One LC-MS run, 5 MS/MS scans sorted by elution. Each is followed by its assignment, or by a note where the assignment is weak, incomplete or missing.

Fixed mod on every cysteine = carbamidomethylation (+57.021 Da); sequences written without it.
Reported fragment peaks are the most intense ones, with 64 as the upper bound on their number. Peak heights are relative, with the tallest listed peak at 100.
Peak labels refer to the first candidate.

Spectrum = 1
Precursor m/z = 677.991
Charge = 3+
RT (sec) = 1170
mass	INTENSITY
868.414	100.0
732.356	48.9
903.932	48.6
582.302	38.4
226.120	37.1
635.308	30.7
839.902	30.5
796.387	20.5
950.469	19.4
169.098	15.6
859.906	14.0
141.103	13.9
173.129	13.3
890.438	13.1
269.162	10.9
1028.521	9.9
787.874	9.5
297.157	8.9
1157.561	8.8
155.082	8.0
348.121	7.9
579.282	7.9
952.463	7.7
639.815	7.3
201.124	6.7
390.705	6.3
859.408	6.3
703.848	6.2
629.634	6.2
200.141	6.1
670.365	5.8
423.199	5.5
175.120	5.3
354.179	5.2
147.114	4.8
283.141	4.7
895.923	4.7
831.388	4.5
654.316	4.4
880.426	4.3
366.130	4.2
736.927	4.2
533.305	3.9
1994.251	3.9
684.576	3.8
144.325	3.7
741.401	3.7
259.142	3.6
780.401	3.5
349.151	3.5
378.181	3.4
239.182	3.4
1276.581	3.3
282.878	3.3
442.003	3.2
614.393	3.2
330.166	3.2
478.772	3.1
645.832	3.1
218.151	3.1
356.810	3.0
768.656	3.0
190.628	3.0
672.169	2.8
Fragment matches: 141.103: internal PA-CO; 155.082: internal GP; 169.098: internal PA; 175.120: y1; 226.120: b3; 269.162: a4; 283.141: internal GPAG; 297.157: b4; 354.179: b5; 390.705: y8++; 423.199: b6-H2O; 582.302: y12++; 635.308: y20+++; 639.815: y13++; 654.316: y21+++; 703.848: y14++; 732.356: y15++; 780.401: y8; 787.874: y16-NH3++; 796.387: y16++; 831.388: y17-NH3++; 839.902: y17++; 859.408: y18-H2O++; 859.906: y18-NH3++; 868.414: y18++; 903.932: y19++; 950.469: y10; 952.463: y20++
ID: AGPAGSQGQDGRP(+15.99)GPP(+15.99)GPSGPR
Confidence: weak

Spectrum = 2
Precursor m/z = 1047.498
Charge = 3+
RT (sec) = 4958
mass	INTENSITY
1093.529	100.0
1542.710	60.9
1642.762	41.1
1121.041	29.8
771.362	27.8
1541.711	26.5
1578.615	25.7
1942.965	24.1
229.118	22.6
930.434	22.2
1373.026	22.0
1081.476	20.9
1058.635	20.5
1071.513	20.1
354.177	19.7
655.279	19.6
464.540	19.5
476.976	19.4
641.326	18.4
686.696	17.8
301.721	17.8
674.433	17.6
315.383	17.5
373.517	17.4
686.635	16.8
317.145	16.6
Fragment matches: 229.118: b2; 317.145: internal SQT; 771.362: y13++; 1071.513: y20++; 1081.476: y9; 1121.041: y21++; 1541.711: y13; 1542.710: y13 M+1; 1642.762: y14
ID: EVANEGDALVAGGVSQTPSYLSCKSEDEVK via the M+1 peak
Confidence: weak

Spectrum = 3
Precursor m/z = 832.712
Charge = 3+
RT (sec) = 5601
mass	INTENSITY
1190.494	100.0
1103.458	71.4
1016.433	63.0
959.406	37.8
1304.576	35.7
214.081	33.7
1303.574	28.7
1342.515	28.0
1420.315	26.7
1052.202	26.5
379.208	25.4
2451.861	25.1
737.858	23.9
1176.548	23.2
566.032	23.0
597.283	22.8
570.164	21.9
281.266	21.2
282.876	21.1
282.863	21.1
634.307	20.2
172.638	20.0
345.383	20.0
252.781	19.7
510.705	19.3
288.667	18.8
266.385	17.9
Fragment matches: 214.081: b3-H2O; 379.208: y3; 597.283: y5; 959.406: y9; 1016.433: y10; 1103.458: y11; 1190.494: y12; 1303.574: y13; 1304.576: y13 M+1
ID: SGSVYGGAGGSGVRISSGGSSMSMFGR via the M+1 peak
Confidence: strong
Mods: none; Chemical formula: C101H163N33O37S2; Theoretical neutral mass: 2494.1329 Da; Order taken from the database: S1-R14, G19-M22, S23-M24, F25-R27

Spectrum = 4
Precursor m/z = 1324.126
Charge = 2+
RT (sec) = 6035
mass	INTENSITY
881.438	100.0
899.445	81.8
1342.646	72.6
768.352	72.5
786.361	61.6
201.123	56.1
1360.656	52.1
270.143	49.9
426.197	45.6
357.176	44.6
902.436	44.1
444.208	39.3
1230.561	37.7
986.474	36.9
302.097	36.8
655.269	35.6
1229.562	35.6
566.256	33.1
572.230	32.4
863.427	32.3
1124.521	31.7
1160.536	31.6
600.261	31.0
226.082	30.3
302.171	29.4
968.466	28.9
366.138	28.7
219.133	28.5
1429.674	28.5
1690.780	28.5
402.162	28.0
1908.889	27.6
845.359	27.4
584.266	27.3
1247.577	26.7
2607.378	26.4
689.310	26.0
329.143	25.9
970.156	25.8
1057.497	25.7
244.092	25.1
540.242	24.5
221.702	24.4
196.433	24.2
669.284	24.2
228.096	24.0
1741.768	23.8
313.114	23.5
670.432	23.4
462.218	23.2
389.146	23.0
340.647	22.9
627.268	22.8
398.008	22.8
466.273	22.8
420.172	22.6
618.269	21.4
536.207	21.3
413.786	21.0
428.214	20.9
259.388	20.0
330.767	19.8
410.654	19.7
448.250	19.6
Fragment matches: 201.123: y2-H2O; 219.133: y2; 226.082: internal GEG-H2O; 244.092: internal GEG; 302.097: internal DGE; 302.171: y3-H2O; 768.352: b9-H2O; 786.361: b9; 881.438: b10-H2O; 899.445: b10; 968.466: b11-H2O; 986.474: b11; 1160.536: b13; 1229.562: b14-H2O; 1230.561: b14-H2O M+1; 1247.577: b14; 1342.646: b15-H2O; 1360.656: b15; 1429.674: b16-H2O; 1690.780: b19-H2O; 1908.889: b21
ID: LLDGEGGGSISSSSLSSSSLSSSSASTVT
Confidence: strong
Mods: none; Chemical formula: C105H179N29O50; Theoretical neutral mass: 2646.2356 Da; Order taken from the database: L1-S9, S16-S21, S22-T27, V28-T29

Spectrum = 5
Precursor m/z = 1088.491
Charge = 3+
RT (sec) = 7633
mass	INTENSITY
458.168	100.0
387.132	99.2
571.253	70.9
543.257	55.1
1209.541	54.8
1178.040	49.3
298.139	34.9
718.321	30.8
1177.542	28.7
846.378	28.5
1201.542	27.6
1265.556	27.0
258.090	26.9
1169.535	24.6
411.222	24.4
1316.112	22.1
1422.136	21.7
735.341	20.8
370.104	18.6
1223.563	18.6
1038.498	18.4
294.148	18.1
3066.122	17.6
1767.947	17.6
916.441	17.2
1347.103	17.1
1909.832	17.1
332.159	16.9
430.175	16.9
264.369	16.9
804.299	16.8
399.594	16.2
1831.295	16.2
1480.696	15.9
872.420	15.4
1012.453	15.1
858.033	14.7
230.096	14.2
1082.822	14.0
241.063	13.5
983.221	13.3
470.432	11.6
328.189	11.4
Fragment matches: 230.096: a2; 258.090: b2; 294.148: y2; 298.139: internal PEA; 332.159: internal PSF; 387.132: b3; 411.222: internal PEAL; 430.175: a4; 458.168: b4; 543.257: a5; 571.253: b5; 718.321: b6; 846.378: b7; 872.420: y7; 1012.453: b9-H2O; 1177.542: b10; 1209.541: y21++; 1347.103: y23++; 1909.832: y17-CH4SO
ID: CPEALFQPSFLGMESCGIHETTYNSIM(+15.99)K
Confidence: strong
Mods: oxidation on M27; Chemical formula: C141H215N35O46S4; Theoretical neutral mass: 3262.4443 Da; Order taken from the database: C1-P2, P8-F10, L11-T21, T22-I26, M27-K28

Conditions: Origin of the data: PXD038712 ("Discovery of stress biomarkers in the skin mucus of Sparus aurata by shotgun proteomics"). Organism(s): Sparus aurata. The sample: material: skin mucus; treatment: hypoxia. The peptides result from digestion with trypsin. MS used: Q Exactive.